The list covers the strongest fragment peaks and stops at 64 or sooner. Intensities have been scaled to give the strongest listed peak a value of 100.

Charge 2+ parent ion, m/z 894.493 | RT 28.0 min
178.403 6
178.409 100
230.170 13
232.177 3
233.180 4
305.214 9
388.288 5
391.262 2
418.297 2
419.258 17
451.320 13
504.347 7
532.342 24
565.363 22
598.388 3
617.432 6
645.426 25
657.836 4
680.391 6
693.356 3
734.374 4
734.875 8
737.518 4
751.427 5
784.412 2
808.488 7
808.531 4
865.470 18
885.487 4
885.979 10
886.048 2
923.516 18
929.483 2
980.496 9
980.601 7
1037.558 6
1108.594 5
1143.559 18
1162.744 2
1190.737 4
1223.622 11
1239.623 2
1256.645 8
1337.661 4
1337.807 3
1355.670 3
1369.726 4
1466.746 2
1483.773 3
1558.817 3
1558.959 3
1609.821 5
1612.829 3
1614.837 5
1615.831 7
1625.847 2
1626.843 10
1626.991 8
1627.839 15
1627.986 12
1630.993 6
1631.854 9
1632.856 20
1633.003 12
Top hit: (tmtpro)-NLIYDNADNK(tmtpro) (prob. 99%)
Elemental formula: C66[13C]14H128N16[15N]4O25 | Backbone bonds with an ion: 9 of 9 | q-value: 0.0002 | Protein: Plakophilin-3 (PKP3, Q9Y446) | Species: Homo sapiens | Stretches of unproven order: none
Peak assignments: 645.426 (b3), 532.342 (b2), 565.363 (y2), 923.516 (b5), 1143.559 (y7), 865.470 (y5), 419.258 (b1), 451.320 (y1), 1223.622 (b8), 885.979 (prec-NH3²⁺), 980.496 (y6), 305.214 (cleaved tag), 1256.645 (y8), 808.488 (b4), 504.347 (a2), 680.391 (y3), 1037.558 (b6), 617.432 (a3), 751.427 (y4), 1108.594 (b7), 1369.726 (y9), 885.487 (prec-H2O²⁺), 1337.661 (b9), 391.262 (a1), 1239.623 (y8-NH3)

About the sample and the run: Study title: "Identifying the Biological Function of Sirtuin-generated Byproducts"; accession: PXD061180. Origin (species): Homo sapiens. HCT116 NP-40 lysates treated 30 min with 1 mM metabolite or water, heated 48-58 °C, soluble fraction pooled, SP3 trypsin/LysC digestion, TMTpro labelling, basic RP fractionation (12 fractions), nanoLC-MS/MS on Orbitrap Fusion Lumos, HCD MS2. Conditions of this sample: strain: HCT116; material: cell lysate; extract: soluble fraction after 48-58 °C heat gradient; multiplexed treatments: water control, O-acetyl-ADP-ribose, ADP-ribose, nicotinamide, NAD, AMP (1 mM each). Cleavage enzyme: trypsin. The instrument was Orbitrap Fusion Lumos, and the fragmentation method was HCD.